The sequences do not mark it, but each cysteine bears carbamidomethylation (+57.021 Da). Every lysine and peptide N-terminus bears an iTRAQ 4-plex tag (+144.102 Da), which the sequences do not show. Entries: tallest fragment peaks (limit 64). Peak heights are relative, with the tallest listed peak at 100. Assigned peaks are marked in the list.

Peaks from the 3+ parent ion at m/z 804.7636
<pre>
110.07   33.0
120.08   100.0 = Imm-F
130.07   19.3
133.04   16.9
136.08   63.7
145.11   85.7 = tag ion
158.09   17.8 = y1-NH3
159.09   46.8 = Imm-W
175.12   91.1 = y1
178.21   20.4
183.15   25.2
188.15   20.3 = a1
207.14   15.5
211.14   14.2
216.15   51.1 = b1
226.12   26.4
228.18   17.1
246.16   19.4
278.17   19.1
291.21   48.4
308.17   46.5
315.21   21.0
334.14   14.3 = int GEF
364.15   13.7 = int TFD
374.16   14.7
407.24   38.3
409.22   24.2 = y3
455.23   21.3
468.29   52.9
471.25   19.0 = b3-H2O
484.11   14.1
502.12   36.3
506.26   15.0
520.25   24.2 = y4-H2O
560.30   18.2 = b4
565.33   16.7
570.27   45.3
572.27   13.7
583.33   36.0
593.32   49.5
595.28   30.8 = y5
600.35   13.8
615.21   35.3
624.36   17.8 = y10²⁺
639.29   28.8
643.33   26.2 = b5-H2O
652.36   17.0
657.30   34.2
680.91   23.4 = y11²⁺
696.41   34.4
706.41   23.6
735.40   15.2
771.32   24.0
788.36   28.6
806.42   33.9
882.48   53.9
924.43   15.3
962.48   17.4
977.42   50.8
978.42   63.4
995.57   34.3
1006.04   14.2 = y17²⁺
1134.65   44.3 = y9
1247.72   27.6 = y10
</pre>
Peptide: AWSATFDELIGKPIGEFSR
Reliability: 0.99
Elemental formula: C106[13C]6H170N26[15N]2O31 | Calculated mass: 2411.2729 Da | Error: -1.6 ppm | Share of listed intensity explained: 36% | Protein: High affinity cationic amino acid transporter 1 (Slc7a1, Q09143) | Location: 131-149 | Species: Mus musculus | Order taken from the database: S3-A4, T5-E8, G11-I14, G15-E16, F17-S18

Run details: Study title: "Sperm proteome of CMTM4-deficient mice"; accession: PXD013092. Sampled organism(s): Mus musculus. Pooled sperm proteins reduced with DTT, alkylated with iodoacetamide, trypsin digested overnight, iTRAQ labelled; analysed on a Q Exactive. Experimental condition: material: sperm; itraq mix: Cmtm4 knockout and wild type. Peptides were generated by digestion with trypsin. The spectra were recorded on Q Exactive.